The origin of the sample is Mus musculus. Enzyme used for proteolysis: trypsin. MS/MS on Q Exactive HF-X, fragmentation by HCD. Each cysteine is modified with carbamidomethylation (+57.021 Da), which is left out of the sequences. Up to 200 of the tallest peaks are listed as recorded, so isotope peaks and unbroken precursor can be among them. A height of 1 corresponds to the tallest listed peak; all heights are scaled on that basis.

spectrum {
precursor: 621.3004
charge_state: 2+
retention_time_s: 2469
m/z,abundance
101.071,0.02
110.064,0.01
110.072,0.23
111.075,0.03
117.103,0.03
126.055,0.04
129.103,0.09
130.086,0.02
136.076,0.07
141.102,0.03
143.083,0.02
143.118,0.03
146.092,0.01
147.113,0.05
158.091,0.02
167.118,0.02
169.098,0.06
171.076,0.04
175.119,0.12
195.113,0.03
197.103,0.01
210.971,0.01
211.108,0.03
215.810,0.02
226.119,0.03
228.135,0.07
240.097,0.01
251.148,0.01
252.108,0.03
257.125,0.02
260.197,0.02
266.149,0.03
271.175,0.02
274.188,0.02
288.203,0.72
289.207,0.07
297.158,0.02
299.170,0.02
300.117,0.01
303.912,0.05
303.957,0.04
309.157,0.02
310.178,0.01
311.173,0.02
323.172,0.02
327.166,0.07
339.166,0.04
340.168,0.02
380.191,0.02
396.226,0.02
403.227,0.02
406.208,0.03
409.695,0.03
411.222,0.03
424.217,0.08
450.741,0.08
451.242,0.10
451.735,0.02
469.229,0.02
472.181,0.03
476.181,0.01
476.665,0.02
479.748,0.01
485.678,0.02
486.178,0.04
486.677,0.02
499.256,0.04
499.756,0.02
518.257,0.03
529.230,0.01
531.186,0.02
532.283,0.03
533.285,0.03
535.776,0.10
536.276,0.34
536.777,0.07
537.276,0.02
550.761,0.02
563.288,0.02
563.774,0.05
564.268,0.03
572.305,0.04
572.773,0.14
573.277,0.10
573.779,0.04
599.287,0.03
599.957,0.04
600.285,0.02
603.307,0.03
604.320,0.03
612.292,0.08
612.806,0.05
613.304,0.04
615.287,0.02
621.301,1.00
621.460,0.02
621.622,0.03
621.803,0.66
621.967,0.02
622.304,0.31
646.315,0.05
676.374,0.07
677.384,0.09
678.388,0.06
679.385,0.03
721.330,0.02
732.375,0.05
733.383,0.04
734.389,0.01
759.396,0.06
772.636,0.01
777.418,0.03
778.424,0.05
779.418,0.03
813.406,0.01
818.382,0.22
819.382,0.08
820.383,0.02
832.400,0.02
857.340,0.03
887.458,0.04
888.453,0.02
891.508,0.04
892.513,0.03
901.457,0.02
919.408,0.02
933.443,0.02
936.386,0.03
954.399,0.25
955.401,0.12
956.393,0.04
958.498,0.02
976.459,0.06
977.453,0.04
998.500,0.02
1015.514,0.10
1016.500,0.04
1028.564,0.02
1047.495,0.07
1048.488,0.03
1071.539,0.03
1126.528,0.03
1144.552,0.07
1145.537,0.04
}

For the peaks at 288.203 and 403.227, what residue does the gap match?
A residue mass of 115.027, that of aspartate (D), matches the observed gap of 115.024.

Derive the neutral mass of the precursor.
Applying (m/z − 1.00728) × 2 yields 1240.586 Da.

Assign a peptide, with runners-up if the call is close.
PPAGTPCASDIR (confidence 0.99)

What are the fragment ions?
m/z 158.091: y1-NH3
m/z 167.118: a2
m/z 175.119: y1
m/z 195.113: b2
m/z 226.119: internal PAG
m/z 266.149: b3
m/z 271.175: y2-NH3
m/z 288.203: y2
m/z 289.207: y2 isotope
m/z 323.172: b4
m/z 327.166: internal PAGT
m/z 396.226: a5
m/z 403.227: y3
m/z 406.208: b5-H2O
m/z 409.695: y7++
m/z 424.217: b5
m/z 531.186: internal PCASD
m/z 563.774: y11-H2O++
m/z 564.268: y11-NH3++
m/z 572.773: y11++
m/z 573.277: y11++ isotope
m/z 573.779: y11++ 2nd isotope
m/z 612.292: parent-H2O++
m/z 621.301: parent++
m/z 621.803: parent++ isotope
m/z 622.304: parent++ 2nd isotope
m/z 721.330: y6
m/z 818.382: y7
m/z 819.382: y7 isotope
m/z 820.383: y7 2nd isotope
m/z 936.386: b10-H2O
m/z 954.399: b10
m/z 955.401: b10 isotope
m/z 976.459: y9
m/z 977.453: y9 isotope
m/z 1047.495: y10
m/z 1126.528: y11-H2O
m/z 1144.552: y11

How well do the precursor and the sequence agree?
With a calculated m/z of 621.3008, the error comes to -0.6 ppm.

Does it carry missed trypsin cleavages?
No missed cleavages.

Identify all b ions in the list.
b2, b3, b4, b5 and b10.